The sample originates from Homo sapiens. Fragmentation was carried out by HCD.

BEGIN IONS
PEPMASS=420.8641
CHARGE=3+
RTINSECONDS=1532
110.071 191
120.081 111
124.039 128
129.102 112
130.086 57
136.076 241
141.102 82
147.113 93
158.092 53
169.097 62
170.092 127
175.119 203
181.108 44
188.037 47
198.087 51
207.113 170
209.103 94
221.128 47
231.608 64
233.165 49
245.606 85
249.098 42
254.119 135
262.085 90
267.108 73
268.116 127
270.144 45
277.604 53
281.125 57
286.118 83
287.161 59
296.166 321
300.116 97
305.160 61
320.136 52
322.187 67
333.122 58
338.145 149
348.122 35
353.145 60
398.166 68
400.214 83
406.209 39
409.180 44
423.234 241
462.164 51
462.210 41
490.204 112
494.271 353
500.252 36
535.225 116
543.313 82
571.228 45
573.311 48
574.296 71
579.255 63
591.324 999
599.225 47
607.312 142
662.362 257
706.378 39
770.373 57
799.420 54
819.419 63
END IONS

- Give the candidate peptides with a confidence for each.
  {"GGM[Oxidation]AEHAPATFR": "high, 99%"}

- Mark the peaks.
  110.071 -> immonium H | 120.081 -> immonium F | 141.102 -> internal-AP-28 | 158.092 -> y1-17 | 169.097 -> internal-AP | 175.119 -> y1 | 181.108 -> internal-HA-28 | 198.087 -> b3-64 | 209.103 -> internal-HA | 249.098 -> internal-EH-18 | 262.085 -> b3 | 267.108 -> internal-EH | 270.144 -> internal-PAT | 287.161 -> y5-18^2 | 296.166 -> y5^2 | 300.116 -> b6^2 | 305.160 -> y2-17 | 320.136 -> internal-AEH-18 | 322.187 -> y2 | 333.122 -> b4 | 338.145 -> internal-AEH | 348.122 -> internal-M[Oxidation]AE | 398.166 -> b5-64 | 400.214 -> y7^2 | 406.209 -> y3-17 | 409.180 -> internal-AEHA | 423.234 -> y3 | 462.164 -> b5 | 494.271 -> y4 | 500.252 -> y9^2 | 535.225 -> b6-64 | 571.228 -> a6 | 573.311 -> y5-18 | 574.296 -> y5-17 | 591.324 -> y5 | 599.225 -> b6 | 662.362 -> y6 | 799.420 -> y7

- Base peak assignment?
  Ion y5 is the peak at m/z 591.324: the last 5 residues (PATFR), charge 1+.